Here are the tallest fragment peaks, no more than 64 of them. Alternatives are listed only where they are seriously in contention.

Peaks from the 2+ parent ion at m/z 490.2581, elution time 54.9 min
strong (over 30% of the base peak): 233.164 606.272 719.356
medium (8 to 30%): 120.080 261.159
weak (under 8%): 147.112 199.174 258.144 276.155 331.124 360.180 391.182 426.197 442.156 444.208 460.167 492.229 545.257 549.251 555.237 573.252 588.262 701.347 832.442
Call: FILGGTDEK (prob. 99%)
PTMs: none; Elemental formula: C44H70N10O15; Mass error: -0.6 ppm; Intensity explained: 95%; Backbone bonds with an ion: 8 of 8; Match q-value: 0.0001; Stretches of unproven order: none
Ion assignments:
immonium F: 120.080
y(1): 147.112
a(2): 233.164
y(2)-H2O: 258.144
b(2): 261.159
y(2): 276.155
int. GGTD: 331.124
y(7)++: 360.180
y(3): 391.182
y(4): 492.229
y(5): 549.251
y(6)-H2O: 588.262
y(6): 606.272
y(7)-H2O: 701.347
y(7): 719.356
y(8): 832.442

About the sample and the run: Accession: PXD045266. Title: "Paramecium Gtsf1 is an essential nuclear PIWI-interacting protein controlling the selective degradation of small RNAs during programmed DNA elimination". The sample was sourced from Paramecium triaurelia. Sample conditions: strain: 51; material: whole cells; time: about 1.5 h before onset of autogamy; extract: anti-FLAG immunoprecipitation. Digestion: trypsin. Acquired on LTQ Orbitrap Elite.